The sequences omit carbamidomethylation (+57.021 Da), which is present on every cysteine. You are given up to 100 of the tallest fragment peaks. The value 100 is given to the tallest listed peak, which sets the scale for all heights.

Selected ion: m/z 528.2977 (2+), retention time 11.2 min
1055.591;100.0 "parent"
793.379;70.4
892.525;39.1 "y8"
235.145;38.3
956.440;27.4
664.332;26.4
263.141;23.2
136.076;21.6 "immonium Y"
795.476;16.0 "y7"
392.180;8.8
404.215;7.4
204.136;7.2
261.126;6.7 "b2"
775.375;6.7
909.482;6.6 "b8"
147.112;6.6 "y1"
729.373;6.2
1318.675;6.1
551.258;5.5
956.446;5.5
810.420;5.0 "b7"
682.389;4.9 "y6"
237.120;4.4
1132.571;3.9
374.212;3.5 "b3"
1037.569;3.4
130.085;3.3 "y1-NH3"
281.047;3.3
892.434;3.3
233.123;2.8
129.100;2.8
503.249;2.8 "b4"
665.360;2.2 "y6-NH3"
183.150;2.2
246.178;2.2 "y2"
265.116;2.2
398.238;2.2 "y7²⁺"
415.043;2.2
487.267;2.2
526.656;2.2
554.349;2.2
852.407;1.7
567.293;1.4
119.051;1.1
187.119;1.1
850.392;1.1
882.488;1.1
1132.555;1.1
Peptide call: YPIEHGIVK [99%]
Calculated monoisotopic mass: 1054.5811 Da
Mass error: -0.3 ppm
Matched intensity: 44%
Cleavages seen: 6 of 8
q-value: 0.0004
Precursor neutral mass: 1054.581 Da
Residues whose order the peaks leave open: H5-I7

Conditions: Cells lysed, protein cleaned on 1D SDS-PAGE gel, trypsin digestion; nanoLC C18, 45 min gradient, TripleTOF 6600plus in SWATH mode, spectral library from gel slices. Experimental condition: organism: Schwanniomyces etchellsii; strain: CECT 11406; material: yeast cells. Proteolytic enzyme: trypsin. The instrument in this experiment was TripleTOF 6600+.